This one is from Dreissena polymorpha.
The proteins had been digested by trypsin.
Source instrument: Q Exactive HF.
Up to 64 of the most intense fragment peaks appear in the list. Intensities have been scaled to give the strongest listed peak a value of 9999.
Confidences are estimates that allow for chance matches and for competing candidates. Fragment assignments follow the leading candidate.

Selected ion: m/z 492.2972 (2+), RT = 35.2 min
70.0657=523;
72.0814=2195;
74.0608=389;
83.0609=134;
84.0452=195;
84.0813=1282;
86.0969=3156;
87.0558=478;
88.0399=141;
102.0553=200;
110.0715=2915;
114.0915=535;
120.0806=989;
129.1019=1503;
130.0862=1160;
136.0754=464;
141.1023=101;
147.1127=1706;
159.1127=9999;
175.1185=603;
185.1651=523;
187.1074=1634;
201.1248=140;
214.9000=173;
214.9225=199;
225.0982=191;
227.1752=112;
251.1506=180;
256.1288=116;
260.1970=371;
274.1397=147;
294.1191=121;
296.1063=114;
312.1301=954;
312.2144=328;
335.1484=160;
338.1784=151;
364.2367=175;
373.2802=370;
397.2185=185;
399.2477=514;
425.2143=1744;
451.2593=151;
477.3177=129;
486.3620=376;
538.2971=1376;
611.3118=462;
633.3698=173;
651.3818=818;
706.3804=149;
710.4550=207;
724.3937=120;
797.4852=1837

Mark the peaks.
147.1127 is y1+, 260.1970 is y2+, 373.2802 is y3+, 486.3620 is y4+, 312.2144 is y5++, 710.4550 is y6+, 797.4852 is y7+, 399.2477 is y7++, 187.1074 is b2+, 274.1397 is b3+, 611.3118 is b6+, 724.3937 is b7+, 129.1019 is y1-H2O+, 130.0862 is y1-NH3+, 256.1288 is b3-H2O+, 706.3804 is b7-H2O+, 159.1127 is a2+, 225.0982 is int. SH, 227.1752 is int. LL, 251.1506 is int. HL, 294.1191 is int. SSH-H2O, 312.1301 is int. SSH, 364.2367 is int. HLL, 425.2143 is int. SSHL, 477.3177 is int. HLLL, 72.0814 is imm(V), 84.0813 is imm(K-NH3), 86.0969 is imm(L/I), 110.0715 is imm(H)

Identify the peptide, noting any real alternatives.
SVSSHLLLK
Confidence in the match: 99%

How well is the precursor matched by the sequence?
Against the calculated m/z of 492.2978, the error is -1.3 ppm.

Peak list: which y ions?
y1, y2, y3, y4, y5, y6 and y7.